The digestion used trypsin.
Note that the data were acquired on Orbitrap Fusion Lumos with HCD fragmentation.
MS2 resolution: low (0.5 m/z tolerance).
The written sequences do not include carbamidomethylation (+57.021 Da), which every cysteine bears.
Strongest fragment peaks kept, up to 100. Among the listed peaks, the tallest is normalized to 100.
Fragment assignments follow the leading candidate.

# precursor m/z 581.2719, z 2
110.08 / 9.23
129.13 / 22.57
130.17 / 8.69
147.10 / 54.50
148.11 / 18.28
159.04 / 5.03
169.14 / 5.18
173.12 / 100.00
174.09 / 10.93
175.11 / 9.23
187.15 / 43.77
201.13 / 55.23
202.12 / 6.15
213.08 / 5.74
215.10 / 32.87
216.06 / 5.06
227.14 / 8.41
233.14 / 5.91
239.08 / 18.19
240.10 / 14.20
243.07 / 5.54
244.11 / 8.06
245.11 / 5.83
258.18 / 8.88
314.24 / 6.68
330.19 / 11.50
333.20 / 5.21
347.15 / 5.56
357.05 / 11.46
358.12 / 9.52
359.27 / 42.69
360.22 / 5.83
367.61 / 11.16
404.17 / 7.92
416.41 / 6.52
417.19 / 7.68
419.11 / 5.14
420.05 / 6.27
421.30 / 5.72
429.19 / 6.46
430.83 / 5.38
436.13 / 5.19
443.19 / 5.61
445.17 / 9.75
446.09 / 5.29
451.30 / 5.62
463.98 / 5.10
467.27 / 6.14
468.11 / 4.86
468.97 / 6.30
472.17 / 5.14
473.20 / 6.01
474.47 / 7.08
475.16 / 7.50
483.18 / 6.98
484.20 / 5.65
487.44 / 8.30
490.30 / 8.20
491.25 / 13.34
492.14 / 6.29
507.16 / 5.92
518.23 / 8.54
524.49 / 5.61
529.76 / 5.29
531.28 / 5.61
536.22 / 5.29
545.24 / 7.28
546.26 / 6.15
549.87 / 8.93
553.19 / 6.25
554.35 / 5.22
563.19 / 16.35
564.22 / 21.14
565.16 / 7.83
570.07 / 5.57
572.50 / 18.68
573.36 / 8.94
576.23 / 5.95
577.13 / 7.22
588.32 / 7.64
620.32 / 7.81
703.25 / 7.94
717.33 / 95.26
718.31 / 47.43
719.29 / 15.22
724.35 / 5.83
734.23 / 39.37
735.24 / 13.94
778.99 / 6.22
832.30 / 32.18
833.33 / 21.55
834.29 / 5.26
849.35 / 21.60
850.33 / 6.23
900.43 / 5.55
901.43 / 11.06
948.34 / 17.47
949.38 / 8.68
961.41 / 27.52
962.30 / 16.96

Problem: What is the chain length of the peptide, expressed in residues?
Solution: Residue count: 11.

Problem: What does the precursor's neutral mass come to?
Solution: 1160.529 Da; that is (m/z − 1.00728) times 2.

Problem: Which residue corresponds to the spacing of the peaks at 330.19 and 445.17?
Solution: Gap of 114.98 observed, consistent with residue mass 115.03 for aspartate (D).

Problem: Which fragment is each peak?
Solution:
m/z 175.11: y(1) +R
m/z 333.20: y(3) +GT
m/z 404.17: y(4) +A
m/z 491.25: y(5) +S
m/z 620.32: y(6) +E
m/z 717.33: y(7) +P
m/z 359.27: y(7)++
m/z 832.30: y(8) +D
m/z 961.41: y(9) +E
m/z 201.13: b(2) +SL
m/z 330.19: b(3) +E
m/z 445.17: b(4) +D
m/z 258.18: y(2)-H2O
m/z 473.20: y(5)-H2O
m/z 173.12: a(2)
m/z 417.19: a(4)
m/z 572.50: prec-H2O++
m/z 718.31: y(7) iso1
m/z 833.33: y(8) iso1
m/z 962.30: y(9) iso1

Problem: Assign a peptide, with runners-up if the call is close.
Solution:
1. SLEDPESAGTR - 99%

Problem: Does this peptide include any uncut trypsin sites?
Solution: The peptide contains none.

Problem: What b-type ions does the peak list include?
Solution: b2, b3 and b4.

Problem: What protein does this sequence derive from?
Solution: Zinc finger protein 318 (Znf318, Q99PP2), residues 584 to 594.

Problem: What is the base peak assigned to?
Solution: m/z 173.12 is identified as a(2), representing the first 2 residues (SL), charge 1+, minus CO.